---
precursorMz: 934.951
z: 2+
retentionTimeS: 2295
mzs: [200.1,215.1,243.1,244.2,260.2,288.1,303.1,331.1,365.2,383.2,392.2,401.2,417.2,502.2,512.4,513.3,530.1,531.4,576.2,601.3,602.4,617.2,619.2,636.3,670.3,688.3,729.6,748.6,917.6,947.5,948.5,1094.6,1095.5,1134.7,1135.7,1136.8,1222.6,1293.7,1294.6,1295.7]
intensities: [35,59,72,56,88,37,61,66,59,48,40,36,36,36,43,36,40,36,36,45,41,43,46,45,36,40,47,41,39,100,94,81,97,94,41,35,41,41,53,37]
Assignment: [Acetyl]-MEFDAVGTDLGSISEKK
Confidence in the match: 90%
Calculated mass: 1867.8873 Da
Explained intensity: 14%
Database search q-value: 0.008
Observed mass: 1867.887 Da
Peak annotations:
  303.1 b2
  636.3 b5
  748.6 y7
  1134.7 y11
  1135.7 y11+i

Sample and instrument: Conditions of this sample: organism: enrichment culture (Acetobacterium wieringae and Comamonas sp.); material: cells; medium: H2/bicarbonate minimal medium; treatment: no isoprene; time: 10 days. Digestion was done with trypsin. Data were collected with HCD fragmentation on Orbitrap Fusion Lumos. MS2 resolution: low (0.5 m/z tolerance).